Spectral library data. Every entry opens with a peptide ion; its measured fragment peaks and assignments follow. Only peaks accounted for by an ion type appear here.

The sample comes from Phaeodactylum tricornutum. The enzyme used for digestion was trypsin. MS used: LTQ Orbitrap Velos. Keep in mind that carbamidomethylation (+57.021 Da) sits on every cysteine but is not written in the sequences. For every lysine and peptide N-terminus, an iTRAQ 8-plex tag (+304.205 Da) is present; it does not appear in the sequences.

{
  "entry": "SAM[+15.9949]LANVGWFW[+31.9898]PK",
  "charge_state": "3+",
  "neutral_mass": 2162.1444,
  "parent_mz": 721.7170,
  "peaks": [[159.092, 0.51, "imm(W)"], [244.108, 0.09, "GW internal"], [274.688, 0.12, "y2^2"], [305.209, 0.16, "tag ion"], [366.143, 0.06, "FW[+31.9898] internal"], [451.315, 0.35, "y1"], [463.281, 0.08, "b2"], [548.367, 1.00, "y2"], [610.313, 0.24, "b3"], [723.398, 0.20, "b4"], [749.405, 0.10, "y3-NH3"], [766.440, 0.14, "y3"], [794.436, 0.18, "b5"], [908.476, 0.33, "b6"], [913.506, 0.21, "y4"], [1000.571, 0.06, "b8-CH4SO"], [1007.552, 0.13, "b7"], [1064.568, 0.35, "b8"], [1156.608, 0.14, "y6"]]
}
Estimated probability: 0.90

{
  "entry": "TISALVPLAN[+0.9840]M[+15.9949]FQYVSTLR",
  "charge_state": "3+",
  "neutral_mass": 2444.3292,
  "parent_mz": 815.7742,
  "peaks": [[136.075, 0.29, "imm(Y)"], [175.119, 0.30, "y1"], [282.181, 0.16, "PLA internal"], [305.209, 0.18, "tag ion"], [476.283, 0.17, "y4"], [519.341, 0.14, "b2"], [606.370, 0.13, "b3"], [659.404, 0.14, "b4-H2O"], [677.411, 0.76, "b4"], [738.414, 0.22, "y6"], [778.888, 0.16, "y13^2"], [790.495, 1.00, "b5"], [866.468, 0.17, "y7"], [889.561, 0.84, "b6"], [955.493, 0.12, "y17-NH3^2"], [1013.542, 0.26, "y8"], [1096.573, 0.27, "y9-CH4SO"], [1211.607, 0.22, "y10-CH4SO"], [1275.603, 0.19, "y10"], [1282.646, 0.19, "y11-CH4SO"], [1346.643, 0.18, "y11"], [1492.777, 0.26, "y13-CH4SO"], [1493.779, 0.26, "y13-CH4SO iso1"], [1556.772, 0.18, "y13"]]
}
Estimated probability: 0.98